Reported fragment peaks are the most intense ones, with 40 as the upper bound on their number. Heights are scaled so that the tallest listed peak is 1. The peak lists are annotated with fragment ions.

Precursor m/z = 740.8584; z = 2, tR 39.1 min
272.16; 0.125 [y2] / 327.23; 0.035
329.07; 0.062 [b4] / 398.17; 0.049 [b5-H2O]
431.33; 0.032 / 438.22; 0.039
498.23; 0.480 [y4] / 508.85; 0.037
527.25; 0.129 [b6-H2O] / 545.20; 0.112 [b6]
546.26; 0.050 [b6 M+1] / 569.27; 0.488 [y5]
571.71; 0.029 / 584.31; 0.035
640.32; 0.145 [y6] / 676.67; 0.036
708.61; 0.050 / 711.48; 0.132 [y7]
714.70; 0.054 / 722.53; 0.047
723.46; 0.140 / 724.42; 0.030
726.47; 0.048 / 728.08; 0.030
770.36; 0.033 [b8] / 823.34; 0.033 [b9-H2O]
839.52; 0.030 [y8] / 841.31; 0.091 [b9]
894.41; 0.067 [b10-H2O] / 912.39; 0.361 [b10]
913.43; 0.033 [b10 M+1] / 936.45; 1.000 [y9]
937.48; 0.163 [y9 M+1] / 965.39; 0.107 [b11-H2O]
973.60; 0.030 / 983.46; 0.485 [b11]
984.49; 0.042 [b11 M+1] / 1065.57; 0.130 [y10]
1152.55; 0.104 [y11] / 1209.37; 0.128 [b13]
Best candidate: AGAESEPQAAAPEPR (very high, 99%)
Modified residues: none | Monoisotopic mass: 1479.6954 Da | Share of listed intensity explained: 87% | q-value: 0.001 | Measured neutral mass: 1479.702 Da | Cleavage: one end was not made by the enzyme

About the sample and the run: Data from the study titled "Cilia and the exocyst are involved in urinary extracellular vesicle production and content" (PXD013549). Organism(s): Canis lupus familiaris. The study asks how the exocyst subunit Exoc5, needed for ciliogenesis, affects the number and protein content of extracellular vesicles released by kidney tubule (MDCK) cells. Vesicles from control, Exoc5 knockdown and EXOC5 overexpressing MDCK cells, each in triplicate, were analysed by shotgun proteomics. Experimental condition: strain: MDCK; material: extracellular vesicles from conditioned medium; medium: MEM with 5% exosome-depleted FBS; extract: ultracentrifugation pellet, tryptic digest. Proteolysis was carried out with trypsin. Spectrometer: LTQ Orbitrap Elite. Fragments were measured at unit resolution, so match them within 0.5 m/z.